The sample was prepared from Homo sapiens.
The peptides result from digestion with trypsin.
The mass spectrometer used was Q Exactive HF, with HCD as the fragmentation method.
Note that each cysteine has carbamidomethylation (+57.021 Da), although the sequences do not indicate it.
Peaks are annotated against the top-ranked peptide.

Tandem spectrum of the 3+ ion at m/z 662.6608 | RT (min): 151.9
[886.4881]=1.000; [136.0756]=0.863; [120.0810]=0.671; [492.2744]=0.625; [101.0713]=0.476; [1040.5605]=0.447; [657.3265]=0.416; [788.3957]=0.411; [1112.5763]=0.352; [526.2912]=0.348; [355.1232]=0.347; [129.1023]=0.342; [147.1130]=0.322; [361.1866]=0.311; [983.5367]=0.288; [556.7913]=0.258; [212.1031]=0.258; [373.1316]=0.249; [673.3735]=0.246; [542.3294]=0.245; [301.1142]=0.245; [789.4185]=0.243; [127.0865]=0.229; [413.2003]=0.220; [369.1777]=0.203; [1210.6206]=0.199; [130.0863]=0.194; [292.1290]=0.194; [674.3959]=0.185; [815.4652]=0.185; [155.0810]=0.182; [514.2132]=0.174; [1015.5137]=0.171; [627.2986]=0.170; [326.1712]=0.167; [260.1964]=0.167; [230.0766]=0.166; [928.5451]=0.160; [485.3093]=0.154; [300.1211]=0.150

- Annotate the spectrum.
  147.1130,y1
260.1964,y2
485.3093,y4
542.3294,y5
673.3735,y6
788.3957,y7
1015.5137,y9
1112.5763,y10
556.7913,y10²⁺
373.1316,b3
129.1023,y1-H2O
130.0863,y1-NH3
355.1232,b3-H2O
292.1290,int SGF
101.0713,imm Q
120.0810,imm F

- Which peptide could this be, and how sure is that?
  EDQLPSGFPNIDMGPQLK - 99%